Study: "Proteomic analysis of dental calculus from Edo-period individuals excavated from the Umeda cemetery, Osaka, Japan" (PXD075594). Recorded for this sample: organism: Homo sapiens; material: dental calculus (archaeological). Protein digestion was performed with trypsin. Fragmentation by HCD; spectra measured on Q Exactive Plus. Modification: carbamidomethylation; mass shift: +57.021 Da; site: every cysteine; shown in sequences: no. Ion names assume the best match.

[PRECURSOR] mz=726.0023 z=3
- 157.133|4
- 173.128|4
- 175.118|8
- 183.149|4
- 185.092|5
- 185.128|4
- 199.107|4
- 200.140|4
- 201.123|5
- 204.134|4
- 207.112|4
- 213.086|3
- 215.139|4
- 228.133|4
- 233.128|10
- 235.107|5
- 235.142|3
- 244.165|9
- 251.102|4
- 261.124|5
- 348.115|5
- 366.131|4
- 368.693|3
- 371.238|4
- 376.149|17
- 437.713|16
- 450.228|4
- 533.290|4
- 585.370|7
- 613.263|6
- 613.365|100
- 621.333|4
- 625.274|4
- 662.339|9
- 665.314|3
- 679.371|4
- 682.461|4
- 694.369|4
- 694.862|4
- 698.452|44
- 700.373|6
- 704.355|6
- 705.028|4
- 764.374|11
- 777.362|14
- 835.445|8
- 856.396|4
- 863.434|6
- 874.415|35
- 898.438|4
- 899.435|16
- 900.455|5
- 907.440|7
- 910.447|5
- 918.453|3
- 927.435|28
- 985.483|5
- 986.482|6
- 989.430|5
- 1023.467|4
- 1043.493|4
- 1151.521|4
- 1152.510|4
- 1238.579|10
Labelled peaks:
ion	m/z
y2	244.17
y5	533.29
y6	662.34
y7	777.36
y8	874.42
y8++	437.71
y9	989.43
y10	1152.51
y11++	625.27
b2	261.12
b6	764.37
b7	927.44
y8-H2O	856.40
b6-CH4SO	700.37
b7-CH4SO	863.43
b10-CH4SO	1238.58
a2	233.13
PYD internal	376.15
Rank 1: LM(+15.99)ERFAYPYDPN(+0.98)ETTSPK
Match probability: 0.99
Other possibilities: -
Elemental formula: C97H142N22O33S | Theoretical neutral mass: 2174.9830 Da | Matched intensity: 36% | Precursor neutral mass: 2174.985 Da